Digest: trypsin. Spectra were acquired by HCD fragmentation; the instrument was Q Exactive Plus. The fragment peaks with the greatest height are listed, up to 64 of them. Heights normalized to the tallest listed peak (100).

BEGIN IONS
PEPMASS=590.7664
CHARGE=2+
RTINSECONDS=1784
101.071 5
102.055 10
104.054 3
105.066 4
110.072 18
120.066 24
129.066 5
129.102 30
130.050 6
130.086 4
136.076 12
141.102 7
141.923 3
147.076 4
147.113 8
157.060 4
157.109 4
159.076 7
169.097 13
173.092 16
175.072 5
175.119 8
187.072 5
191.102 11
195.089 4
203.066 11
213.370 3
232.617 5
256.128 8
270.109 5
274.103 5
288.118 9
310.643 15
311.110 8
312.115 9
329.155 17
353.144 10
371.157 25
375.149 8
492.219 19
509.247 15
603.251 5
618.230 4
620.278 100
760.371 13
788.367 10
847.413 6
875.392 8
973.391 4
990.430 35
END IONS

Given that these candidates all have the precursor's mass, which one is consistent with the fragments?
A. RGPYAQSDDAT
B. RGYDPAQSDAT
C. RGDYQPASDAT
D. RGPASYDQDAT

(C)

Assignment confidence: 99%
Annotated peaks: 101.071 = imm. Q, 102.055 = y1-H2O, 120.066 = y1, 136.076 = imm. Y, 141.102 = PA-CO internal, 159.076 = AS internal, 169.097 = PA internal, 173.092 = y2-H2O, 175.072 = SD-CO internal, 187.072 = DA internal, 191.102 = y2, 203.066 = SD internal, 256.128 = PAS internal, 274.103 = ASD internal, 288.118 = y3-H2O, 310.643 = b5++, 329.155 = b3, 371.157 = PASD internal, 375.149 = y4-H2O, 492.219 = b4, 603.251 = b5-NH3, 620.278 = b5, 760.371 = a7, 788.367 = b7, 875.392 = b8, 973.391 = b9-NH3, 990.430 = b9